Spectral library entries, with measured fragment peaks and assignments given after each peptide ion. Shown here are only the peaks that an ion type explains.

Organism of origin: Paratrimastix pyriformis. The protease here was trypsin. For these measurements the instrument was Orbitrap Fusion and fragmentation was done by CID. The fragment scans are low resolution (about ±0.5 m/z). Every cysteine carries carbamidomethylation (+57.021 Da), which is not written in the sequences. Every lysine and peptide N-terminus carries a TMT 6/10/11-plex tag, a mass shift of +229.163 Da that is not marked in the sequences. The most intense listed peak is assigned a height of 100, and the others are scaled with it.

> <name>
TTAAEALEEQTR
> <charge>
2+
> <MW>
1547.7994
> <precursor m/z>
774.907
	259.20 (6) (y2-NH3)
	276.15 (4) (y2)
	303.28 (7) (a1)
	331.29 (20) (b1)
	386.26 (4) (y3-H2O)
	404.29 (31) (y3 or a2)
	414.35 (5) (b2-H2O)
	432.25 (18) (b2)
	475.21 (7) (a3)
	485.23 (6) (b3-H2O)
	503.25 (31) (b3)
	515.25 (6) (y4-H2O)
	533.22 (62) (y4)
	546.30 (4) (a4)
	574.28 (29) (b4)
	662.25 (14) (y5)
	675.37 (9) (a5)
	703.38 (100) (b5)
	765.96 (98) (p-H2O^2)
	846.47 (61) (y7)
	847.64 (6) (y7 13C)
	887.51 (45) (b7)
	957.60 (5) (y8-H2O)
	975.52 (29) (y8)
	988.60 (5) (a8)
	1016.59 (77) (b8)
	1046.53 (48) (y9)
	1047.45 (4) (y9 13C)
	1117.62 (37) (y10)
	1118.50 (5) (y10 13C)
	1145.71 (43) (b9)
	1200.67 (4) (y11-H2O)
	1218.72 (54) (y11)
	1219.66 (9) (y11 13C)
	1273.80 (12) (b10)
	1374.78 (13) (b11)
Assignment confidence: 99%